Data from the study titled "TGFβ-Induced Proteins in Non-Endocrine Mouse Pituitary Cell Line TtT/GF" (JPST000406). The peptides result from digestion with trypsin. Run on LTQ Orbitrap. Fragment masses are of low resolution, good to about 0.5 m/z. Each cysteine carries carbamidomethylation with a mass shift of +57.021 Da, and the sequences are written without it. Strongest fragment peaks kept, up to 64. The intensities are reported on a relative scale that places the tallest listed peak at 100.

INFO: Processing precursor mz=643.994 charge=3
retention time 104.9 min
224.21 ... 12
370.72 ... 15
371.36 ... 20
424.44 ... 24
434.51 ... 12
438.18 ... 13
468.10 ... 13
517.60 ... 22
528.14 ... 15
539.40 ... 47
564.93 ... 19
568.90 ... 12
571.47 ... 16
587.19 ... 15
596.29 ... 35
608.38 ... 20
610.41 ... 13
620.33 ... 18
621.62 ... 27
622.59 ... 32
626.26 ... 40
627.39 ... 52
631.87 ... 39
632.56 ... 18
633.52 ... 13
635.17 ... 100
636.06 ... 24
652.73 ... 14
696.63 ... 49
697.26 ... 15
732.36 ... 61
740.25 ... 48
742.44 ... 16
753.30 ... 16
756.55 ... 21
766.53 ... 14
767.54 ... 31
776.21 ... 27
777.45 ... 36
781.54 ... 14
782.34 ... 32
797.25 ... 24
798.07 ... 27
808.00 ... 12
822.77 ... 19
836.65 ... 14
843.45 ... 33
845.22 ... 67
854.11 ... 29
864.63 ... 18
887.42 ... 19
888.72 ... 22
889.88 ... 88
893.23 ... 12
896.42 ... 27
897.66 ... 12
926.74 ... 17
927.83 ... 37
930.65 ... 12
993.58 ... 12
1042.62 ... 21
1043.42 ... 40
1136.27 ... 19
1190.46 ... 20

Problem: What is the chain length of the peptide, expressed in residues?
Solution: Residue count: 17.

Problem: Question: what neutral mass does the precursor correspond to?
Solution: Neutral mass = 3 × (m/z − 1.00728) = 1928.960 Da.

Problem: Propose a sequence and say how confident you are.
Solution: QAAPCVLFFDELDSIAK[+6.0201]
Chance of being right: 99%

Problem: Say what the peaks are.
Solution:
224.21,y2
424.44,y4
539.40,y5
781.54,y7
896.42,y8
1043.42,y9
1190.46,y10
596.29,y10^2+
782.34,y13^2+
528.14,b5
627.39,b6
740.25,b7
887.42,b8
517.60,b9^2+
696.63,b12^2+
797.25,b14^2+
854.11,b15^2+
889.88,b16^2+